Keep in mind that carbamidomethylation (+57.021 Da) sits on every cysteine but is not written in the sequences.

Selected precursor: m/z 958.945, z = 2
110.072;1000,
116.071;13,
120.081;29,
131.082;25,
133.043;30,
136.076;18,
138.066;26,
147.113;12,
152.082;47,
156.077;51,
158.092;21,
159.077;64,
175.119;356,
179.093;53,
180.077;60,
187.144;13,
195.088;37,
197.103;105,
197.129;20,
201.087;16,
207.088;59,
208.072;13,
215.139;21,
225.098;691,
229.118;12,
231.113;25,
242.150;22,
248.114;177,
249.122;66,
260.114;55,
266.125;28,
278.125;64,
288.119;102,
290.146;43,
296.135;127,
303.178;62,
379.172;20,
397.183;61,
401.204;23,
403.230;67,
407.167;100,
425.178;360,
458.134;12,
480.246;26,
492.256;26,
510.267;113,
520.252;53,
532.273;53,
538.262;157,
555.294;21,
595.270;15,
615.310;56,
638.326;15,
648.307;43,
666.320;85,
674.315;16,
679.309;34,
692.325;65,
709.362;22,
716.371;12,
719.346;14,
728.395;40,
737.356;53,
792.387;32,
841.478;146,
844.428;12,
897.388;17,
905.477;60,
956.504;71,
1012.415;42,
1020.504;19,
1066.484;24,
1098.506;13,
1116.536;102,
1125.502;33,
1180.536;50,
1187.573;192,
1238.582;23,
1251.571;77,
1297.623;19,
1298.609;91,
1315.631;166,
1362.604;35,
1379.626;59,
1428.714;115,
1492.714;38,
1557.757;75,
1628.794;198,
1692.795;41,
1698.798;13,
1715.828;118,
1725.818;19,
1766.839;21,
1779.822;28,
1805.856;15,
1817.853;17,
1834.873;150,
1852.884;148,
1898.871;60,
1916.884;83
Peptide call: HSAEIQACDLLM[Oxidation]EIDR
Assignment confidence: 99%
Share of listed intensity explained: 78%
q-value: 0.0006
Residues the ladder does not order: none
Interpreted peaks:
175.119  y1
290.146  y2
403.230  y3
532.273  y4
679.309  y5
792.387  y6
905.477  y7
1020.504  y8
1180.536  y9
1251.571  y10
1379.626  y11
1492.714  y12
1692.795  y14
1779.822  y15
225.098  b2
296.135  b3
425.178  b4
538.262  b5
666.320  b6
737.356  b7
897.388  b8
1012.415  b9
1125.502  b10
1238.582  b11
158.092  y1-NH3
615.310  y5-CH4SO
728.395  y6-CH4SO
841.478  y7-CH4SO
956.504  y8-CH4SO
1116.536  y9-CH4SO
1187.573  y10-CH4SO
1315.631  y11-CH4SO
1362.604  y11-NH3
1428.714  y12-CH4SO
1557.757  y13-CH4SO
1628.794  y14-CH4SO
1715.828  y15-CH4SO
207.088  b2-H2O
278.125  b3-H2O
407.167  b4-H2O
520.252  b5-H2O
648.307  b6-H2O
719.346  b7-H2O
197.103  a2
397.183  a4
510.267  a5
638.326  a6
709.362  a7
1916.884  prec
131.082  internal-SA-CO
159.077  internal-SA
201.087  internal-AE
229.118  internal-DL
242.150  internal-IQ
288.119  internal-SAE
401.204  internal-SAEI
110.072  imm(H)
133.043  imm(C(cam))

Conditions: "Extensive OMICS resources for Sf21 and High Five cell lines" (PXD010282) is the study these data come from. Organisms in this study: Spodoptera frugiperda and Trichoplusia ni. Sample conditions: strain: Sf21; material: cells; extract: tryptic peptides, high pH reversed-phase prefractionated; method: MaxQuant Andromeda peak list, HCD FTMS. The protein sample was treated with trypsin for digestion. These are deconvoluted peaks, so an ion of higher charge, the precursor included, can appear at its 1+ m/z.